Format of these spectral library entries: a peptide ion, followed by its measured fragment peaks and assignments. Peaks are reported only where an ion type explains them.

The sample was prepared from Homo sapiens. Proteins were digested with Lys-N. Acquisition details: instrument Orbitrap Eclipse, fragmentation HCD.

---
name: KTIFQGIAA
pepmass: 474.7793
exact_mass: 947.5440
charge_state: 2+
mzs: [120.080,161.092,230.149,276.134,299.171,309.682,333.155,338.197,343.232,446.241,490.301,618.356,657.373,658.360,675.382,760.474,770.449,788.468,859.496]
intensities: [2839,8516,657,885,762,1276,1284,931,930,1128,1426,838,1583,1846,10000,1754,1117,4844,790]
ion: ["immonium F","y2","b2","internal-FQ","internal-QGI","b5++","internal-FQG","b6++","b3","internal-IFQG","b4","b5","b6-H2O","b6-NH3","b6","a7","b7-H2O","b7","b8"]
Assignment confidence: confident

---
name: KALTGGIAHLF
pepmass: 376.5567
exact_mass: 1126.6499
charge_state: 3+
mzs: [120.081,166.087,181.108,198.634,200.139,209.103,227.143,295.211,313.223,322.186,329.182,396.260,416.230,453.283,469.254,471.290,487.265,500.317,510.304,528.312,657.367]
intensities: [1824,704,1405,1295,1057,10000,869,1058,2111,5942,664,2018,1964,705,541,1453,4617,518,1194,5303,758]
ion: ["immonium F","y1","internal-AH-CO","b4-H2O++","b2","internal-AH","b5-H2O++","b3-H2O","b3","internal-IAH","internal-LTGG","b4-H2O","y3","b5-H2O","y4-H2O","b5","y4","a6","b6-H2O","b6","y6"]
Assignment confidence: confident

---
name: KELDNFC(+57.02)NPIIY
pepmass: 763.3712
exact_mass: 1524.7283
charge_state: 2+
mzs: [120.081,133.043,136.076,182.081,240.135,295.166,325.186,374.186,486.255,511.223,559.747,600.296,730.341,907.407,1004.422,1021.439,1203.584,1214.538,1231.580]
intensities: [1982,773,1924,824,422,1874,417,519,351,1106,957,981,614,1392,1399,10000,543,642,2939]
ion: ["immonium F","immonium C(cam)","immonium Y","y1","b2-H2O","y2","internal-NPI","b6++","b4","b8++","b9++","b5","b6-NH3","b7","b8-NH3","b8","a10","b10-NH3","b10"]
Assignment confidence: confident